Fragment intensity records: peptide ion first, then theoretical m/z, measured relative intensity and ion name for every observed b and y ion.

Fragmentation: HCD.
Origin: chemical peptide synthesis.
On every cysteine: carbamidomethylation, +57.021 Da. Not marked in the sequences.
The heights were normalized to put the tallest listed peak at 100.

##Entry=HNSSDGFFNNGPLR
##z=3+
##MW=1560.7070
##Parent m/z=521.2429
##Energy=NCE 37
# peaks
175.119 : 100 = y1
252.109 : 32 = b2
288.203 : 15 = y2
385.256 : 26 = y3
426.173 : 9 = b4
442.277 : 75 = y4
541.200 : 12 = b5
556.320 : 64 = y5
598.222 : 63 = b6
670.363 : 85 = y6
745.290 : 60 = b7
817.432 : 21 = y7
892.358 : 10 = b8

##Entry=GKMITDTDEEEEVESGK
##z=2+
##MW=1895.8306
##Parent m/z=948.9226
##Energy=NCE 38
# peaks
147.113 : 15 = y1
186.124 : 100 = b2
204.134 : 24 = y2
291.166 : 61 = y3
317.164 : 72 = b3
420.209 : 47 = y4
430.248 : 22 = b4
519.277 : 34 = y5
531.296 : 4 = b5
646.323 : 5 = b6
648.320 : 21 = y6
777.362 : 16 = y7
862.398 : 2 = b8
906.405 : 14 = y8
1035.448 : 11 = y9
1120.483 : 2 = b10
1150.475 : 9 = y10
1251.522 : 12 = y11
1366.549 : 10 = y12
1378.568 : 4 = b12
1467.597 : 17 = y13
1580.681 : 4 = y14

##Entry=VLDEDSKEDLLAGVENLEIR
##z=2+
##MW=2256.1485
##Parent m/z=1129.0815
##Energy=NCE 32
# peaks
175.119 : 16 = y1
213.160 : 9 = b2
288.203 : 23 = y2
328.187 : 11 = b3
417.246 : 7 = y3
457.229 : 3 = b4
530.330 : 5 = y4
572.256 : 11 = b5
644.373 : 18 = y5
659.288 : 7 = b6
773.415 : 29 = y6
787.383 : 6 = b7
799.941 : 10 = y14++
843.457 : 18 = y15++
872.484 : 13 = y7
900.971 : 6 = y16++
916.426 : 15 = b8
929.505 : 78 = y8
965.492 : 9 = y17++
1000.542 : 100 = y9
1023.005 : 13 = y18++
1031.453 : 24 = b9
1079.547 : 10 = y19++
1113.626 : 65 = y10
1144.537 : 17 = b10
1226.710 : 34 = y11
1257.621 : 9 = b11
1328.658 : 9 = b12
1341.737 : 41 = y12
1470.780 : 46 = y13
1598.875 : 10 = y14
1685.907 : 9 = y15

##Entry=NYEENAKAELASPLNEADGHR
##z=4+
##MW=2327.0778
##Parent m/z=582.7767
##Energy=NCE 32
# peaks
156.593 : 2 = y2++
175.119 : 17 = y1
185.103 : 2 = y3++
242.617 : 2 = y4++
278.114 : 23 = b2
312.178 : 5 = y2
336.833 : 7 = y9+++
342.657 : 3 = y6++
365.844 : 2 = y10+++
369.199 : 53 = y3
399.678 : 13 = y7++
407.156 : 10 = b3
456.220 : 6 = y8++
484.226 : 40 = y4
504.746 : 100 = y9++
525.230 : 3 = b9++
536.199 : 2 = b4
548.263 : 38 = y10++
555.263 : 58 = y5
560.288 : 2 = y16+++
581.772 : 4 = b10++
583.781 : 11 = y11++
598.303 : 3 = y17+++
640.323 : 7 = y12++
641.317 : 8 = y18+++
660.807 : 2 = b12++
684.306 : 40 = y6
704.844 : 2 = y13++
709.333 : 2 = b13++
721.279 : 3 = b6
738.686 : 2 = y20+++
740.363 : 5 = y14++
798.349 : 77 = y7
804.410 : 2 = y15++
911.433 : 17 = y8
920.411 : 2 = b8
1008.486 : 29 = y9
1049.453 : 4 = b9
1095.518 : 7 = y10
1162.537 : 1 = b10
1166.555 : 2 = y11
1320.607 : 1 = b12